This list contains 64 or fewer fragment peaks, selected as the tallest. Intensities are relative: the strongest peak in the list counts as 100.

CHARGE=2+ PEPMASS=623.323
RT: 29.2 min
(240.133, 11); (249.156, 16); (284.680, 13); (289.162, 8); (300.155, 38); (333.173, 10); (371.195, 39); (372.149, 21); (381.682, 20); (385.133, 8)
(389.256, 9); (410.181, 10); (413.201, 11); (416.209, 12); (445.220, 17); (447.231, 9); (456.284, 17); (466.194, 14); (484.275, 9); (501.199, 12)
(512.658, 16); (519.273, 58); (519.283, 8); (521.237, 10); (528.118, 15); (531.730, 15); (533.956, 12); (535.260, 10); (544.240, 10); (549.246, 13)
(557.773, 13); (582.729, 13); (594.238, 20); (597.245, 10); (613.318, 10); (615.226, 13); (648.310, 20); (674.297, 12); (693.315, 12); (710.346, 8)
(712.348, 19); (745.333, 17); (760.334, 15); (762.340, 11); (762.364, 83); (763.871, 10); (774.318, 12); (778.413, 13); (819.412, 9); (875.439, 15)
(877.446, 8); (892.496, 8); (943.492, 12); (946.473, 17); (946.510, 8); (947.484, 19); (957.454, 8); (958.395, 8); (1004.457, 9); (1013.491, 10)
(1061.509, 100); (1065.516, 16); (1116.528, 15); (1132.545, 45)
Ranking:
#1 IADAINESVDAK (confident, 99%)
Cleavages seen: 8 of 11
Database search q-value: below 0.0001
Neutral mass: 1244.631 Da
Order not fixed by the main ion series: S8-V9, D10-K12
Peak assignments: 300.155 [b3], 333.173 [y3], 371.195 [b4], 381.682 [y7^2+], 484.275 [b5], 519.273 [y5], 557.773 [y11-H2O^2+], 648.310 [y6], 710.346 [b7-NH3], 745.333 [y7-NH3], 762.364 [y7], 875.439 [y8], 946.473 [y9], 947.484 [y9 isotope], 1061.509 [y10], 1132.545 [y11]

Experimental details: Origin (species): Flavobacterium johnsoniae. The sample: medium: CYE medium. Proteins were subjected to digestion with trypsin. Analysis was carried out on timsTOF Pro.